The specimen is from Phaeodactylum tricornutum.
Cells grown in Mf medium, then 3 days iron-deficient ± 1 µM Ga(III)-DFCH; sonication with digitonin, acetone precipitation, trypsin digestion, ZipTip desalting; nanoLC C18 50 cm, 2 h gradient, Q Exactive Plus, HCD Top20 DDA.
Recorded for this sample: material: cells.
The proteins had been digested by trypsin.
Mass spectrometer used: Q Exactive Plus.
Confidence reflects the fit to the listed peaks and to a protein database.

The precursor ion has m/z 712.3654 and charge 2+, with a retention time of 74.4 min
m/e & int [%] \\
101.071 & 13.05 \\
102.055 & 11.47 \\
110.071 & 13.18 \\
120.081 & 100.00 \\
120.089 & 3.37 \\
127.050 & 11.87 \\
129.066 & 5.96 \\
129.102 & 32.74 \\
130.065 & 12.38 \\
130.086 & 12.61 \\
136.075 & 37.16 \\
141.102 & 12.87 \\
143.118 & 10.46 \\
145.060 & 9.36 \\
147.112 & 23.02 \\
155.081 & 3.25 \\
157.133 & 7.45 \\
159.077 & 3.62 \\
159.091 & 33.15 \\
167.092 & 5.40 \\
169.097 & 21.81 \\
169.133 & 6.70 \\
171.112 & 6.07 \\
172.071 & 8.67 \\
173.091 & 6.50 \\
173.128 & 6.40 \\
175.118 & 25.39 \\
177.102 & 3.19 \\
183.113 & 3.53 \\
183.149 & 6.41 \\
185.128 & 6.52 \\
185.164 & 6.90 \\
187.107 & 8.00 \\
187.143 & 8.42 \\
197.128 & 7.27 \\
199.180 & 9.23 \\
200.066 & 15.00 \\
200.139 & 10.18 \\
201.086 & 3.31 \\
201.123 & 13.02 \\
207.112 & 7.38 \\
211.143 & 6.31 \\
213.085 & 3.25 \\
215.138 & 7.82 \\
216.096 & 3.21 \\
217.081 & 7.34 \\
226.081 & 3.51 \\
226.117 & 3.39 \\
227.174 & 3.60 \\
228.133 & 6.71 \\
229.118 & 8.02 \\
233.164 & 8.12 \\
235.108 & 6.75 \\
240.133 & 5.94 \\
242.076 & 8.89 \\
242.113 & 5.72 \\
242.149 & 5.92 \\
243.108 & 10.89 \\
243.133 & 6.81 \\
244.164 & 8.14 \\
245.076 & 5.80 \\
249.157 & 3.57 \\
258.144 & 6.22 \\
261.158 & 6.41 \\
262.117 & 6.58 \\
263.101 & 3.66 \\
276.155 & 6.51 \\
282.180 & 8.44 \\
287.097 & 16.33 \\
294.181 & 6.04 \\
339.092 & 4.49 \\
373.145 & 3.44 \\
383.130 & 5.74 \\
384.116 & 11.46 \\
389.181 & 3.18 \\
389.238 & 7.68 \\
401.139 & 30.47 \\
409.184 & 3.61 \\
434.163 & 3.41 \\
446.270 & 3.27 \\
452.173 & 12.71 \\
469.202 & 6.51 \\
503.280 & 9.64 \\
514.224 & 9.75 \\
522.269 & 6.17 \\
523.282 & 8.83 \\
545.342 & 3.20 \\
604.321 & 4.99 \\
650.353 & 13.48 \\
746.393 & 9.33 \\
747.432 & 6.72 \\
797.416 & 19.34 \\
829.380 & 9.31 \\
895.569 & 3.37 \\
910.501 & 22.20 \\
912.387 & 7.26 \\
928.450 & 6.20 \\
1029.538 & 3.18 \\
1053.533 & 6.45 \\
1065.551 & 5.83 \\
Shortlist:
- [+57.0215]-DNNILFFNLEK	tentative
- D[+57.0215]NNILFFNLEK	speculative
The doubt is over which residue is modified.
Neutral mass: 1422.716 Da
Annotation under the best match: 102.06 is imm(E), 120.08 is imm(F), 129.10 is y1-H2O, 130.09 is y1-NH3, 145.06 is a1, 147.11 is y1, 258.14 is y2-H2O, 276.16 is y2, 287.10 is b2, 373.15 is a3, 383.13 is b3-H2O, 384.12 is b3-NH3, 389.24 is y3, 401.14 is b3, 409.18 is internal-FFN, 503.28 is y4, 514.22 is b4, 522.27 is internal-LFFN, 650.35 is y5, 797.42 is y6, 910.50 is y7